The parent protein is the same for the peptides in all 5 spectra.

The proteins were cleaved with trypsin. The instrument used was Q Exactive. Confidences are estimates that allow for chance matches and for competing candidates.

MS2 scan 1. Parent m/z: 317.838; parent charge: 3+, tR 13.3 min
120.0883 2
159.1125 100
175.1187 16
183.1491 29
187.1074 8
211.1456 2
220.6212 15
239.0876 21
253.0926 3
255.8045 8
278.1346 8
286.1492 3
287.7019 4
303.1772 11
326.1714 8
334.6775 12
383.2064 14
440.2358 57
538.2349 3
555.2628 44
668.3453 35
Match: SVPLDHQR
Assignment confidence: 99%
Fragment ions: 159.1125: a2, 175.1187: y1, 183.1491: internal-PL-CO, 187.1074: b2, 211.1456: internal-PL, 220.6212: y3^2, 253.0926: internal-DH, 255.8045: y6^3, 278.1346: y4^2, 286.1492: y2-NH3, 303.1772: y2, 326.1714: internal-PLD, 334.6775: y5^2, 383.2064: y6^2, 440.2358: y3, 538.2349: y4-NH3, 555.2628: y4, 668.3453: y5

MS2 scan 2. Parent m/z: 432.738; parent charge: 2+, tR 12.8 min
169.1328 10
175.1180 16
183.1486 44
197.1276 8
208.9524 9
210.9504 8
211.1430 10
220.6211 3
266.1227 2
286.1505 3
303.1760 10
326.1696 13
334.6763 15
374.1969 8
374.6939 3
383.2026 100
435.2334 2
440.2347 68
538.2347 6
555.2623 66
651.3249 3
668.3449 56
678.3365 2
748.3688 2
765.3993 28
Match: VPLDHQR
Assignment confidence: 99%
Fragment ions: 169.1328: a2, 175.1180: y1, 183.1486: internal-PL-CO, 197.1276: b2, 211.1430: internal-PL, 266.1227: internal-HQ, 286.1505: y2-NH3, 303.1760: y2, 326.1696: internal-PLD, 334.6763: y5^2, 374.1969: y6-H2O^2, 383.2026: y6^2, 440.2347: y3, 538.2347: y4-NH3, 555.2623: y4, 651.3249: y5-NH3, 668.3449: y5, 748.3688: y6-NH3, 765.3993: y6

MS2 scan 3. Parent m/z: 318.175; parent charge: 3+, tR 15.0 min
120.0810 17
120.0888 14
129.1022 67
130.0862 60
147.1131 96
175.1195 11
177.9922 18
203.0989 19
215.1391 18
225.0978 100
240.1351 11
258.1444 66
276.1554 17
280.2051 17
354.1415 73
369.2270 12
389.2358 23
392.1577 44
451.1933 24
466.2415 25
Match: SHEPLLEK
Assignment confidence: 99%
Fragment ions: 129.1022: y1-H2O, 130.0862: y1-NH3, 147.1131: y1, 225.0978: b2, 258.1444: y2-H2O, 276.1554: y2, 354.1415: b3, 389.2358: y3, 451.1933: b4

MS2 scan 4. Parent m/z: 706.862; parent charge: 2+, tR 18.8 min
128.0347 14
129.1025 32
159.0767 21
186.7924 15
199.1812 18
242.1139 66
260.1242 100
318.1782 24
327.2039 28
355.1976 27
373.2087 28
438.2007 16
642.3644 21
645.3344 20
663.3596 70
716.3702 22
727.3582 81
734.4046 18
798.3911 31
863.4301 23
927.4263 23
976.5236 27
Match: TGTLIEAPAQM(+15.99)HK
Assignment confidence: 98%
Fragment ions: 129.1025: y1-H2O, 159.0767: b2, 242.1139: b3-H2O, 260.1242: b3, 355.1976: b4-H2O, 373.2087: b4, 663.3596: y6-CH4SO, 727.3582: y6, 798.3911: y7, 927.4263: y8, 976.5236: y9-CH4SO

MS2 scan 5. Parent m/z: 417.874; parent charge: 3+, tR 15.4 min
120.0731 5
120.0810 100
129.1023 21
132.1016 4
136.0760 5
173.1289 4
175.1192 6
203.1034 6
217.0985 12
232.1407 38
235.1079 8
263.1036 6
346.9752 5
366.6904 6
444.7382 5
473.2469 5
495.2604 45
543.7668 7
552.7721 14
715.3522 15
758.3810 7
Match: FDTGVTQRDGR
Assignment confidence: 99%
Fragment ions: 120.0810: F immonium, 175.1192: y1, 232.1407: y2, 235.1079: a2, 263.1036: b2, 366.6904: y6^2, 444.7382: y8^2, 495.2604: y9^2, 543.7668: y10-H2O^2, 552.7721: y10^2, 715.3522: y6-NH3

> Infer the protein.
Multicopper oxidase abr1 (abr1, Q4WZB4, Aspergillus fumigatus).

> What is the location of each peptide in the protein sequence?
SHEPLLEK (336-343), FDTGVTQRDGR (350-360), TGTLIEAPAQMHK (495-507), SVPLDHQR (509-516), VPLDHQR (510-516).

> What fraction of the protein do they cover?
6% (40 of 664 residues).